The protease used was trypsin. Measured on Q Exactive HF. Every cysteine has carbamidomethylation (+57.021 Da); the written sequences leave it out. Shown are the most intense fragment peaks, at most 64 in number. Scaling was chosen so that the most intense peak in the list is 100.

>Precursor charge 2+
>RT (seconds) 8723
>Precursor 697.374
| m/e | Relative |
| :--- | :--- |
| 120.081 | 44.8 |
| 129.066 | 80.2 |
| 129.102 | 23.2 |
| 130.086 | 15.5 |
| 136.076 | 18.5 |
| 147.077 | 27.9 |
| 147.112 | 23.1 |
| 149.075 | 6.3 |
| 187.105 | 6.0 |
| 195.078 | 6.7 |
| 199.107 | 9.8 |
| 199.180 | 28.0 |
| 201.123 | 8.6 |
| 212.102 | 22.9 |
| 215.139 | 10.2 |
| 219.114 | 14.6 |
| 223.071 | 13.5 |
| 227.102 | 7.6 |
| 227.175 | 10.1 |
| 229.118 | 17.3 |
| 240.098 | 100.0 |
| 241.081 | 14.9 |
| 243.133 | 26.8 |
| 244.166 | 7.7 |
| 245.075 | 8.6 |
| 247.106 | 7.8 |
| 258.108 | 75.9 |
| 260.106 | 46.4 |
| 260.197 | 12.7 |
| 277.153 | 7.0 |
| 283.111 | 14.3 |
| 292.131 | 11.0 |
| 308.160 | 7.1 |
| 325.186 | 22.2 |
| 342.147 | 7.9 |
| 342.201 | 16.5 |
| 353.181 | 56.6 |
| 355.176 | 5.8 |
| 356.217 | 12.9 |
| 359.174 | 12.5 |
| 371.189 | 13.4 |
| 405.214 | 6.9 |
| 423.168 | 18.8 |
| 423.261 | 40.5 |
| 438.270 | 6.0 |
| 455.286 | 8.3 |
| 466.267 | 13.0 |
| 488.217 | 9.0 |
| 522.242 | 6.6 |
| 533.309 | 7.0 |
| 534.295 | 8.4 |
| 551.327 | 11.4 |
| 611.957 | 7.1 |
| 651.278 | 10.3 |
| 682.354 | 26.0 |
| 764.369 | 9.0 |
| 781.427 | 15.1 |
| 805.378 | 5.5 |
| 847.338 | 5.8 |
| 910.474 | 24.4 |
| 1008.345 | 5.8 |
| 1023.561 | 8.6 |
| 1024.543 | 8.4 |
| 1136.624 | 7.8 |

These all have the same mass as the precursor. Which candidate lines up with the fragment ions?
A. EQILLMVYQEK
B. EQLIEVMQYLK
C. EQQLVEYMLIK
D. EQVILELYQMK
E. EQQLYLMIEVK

(B)

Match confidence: 0.99
Interpreted peaks: 147.11 y_1, 260.20 y_2, 423.26 y_3, 551.33 y_4, 682.35 y_5, 781.43 y_6, 910.47 y_7, 1023.56 y_8, 1136.62 y_9, 258.11 b_2, 371.19 b_3, 129.10 y_1-H2O, 130.09 y_1-NH3, 533.31 y_4-H2O, 534.30 y_4-NH3, 240.10 b_2-H2O, 241.08 b_2-NH3, 353.18 b_3-H2O, 466.27 b_4-H2O, 199.18 internal LI-CO, 201.12 internal EV-CO, 215.14 internal IE-CO, 227.18 internal LI, 229.12 internal EV, 243.13 internal IE, 260.11 internal MQ, 277.15 internal YL, 292.13 internal QY, 342.20 internal IEV, 356.22 internal LIE, 359.17 internal VMQ, 405.21 internal QYL, 423.17 internal MQY, 455.29 internal LIEV, 488.22 internal EVMQ, 522.24 internal VMQY, 136.08 imm(Y)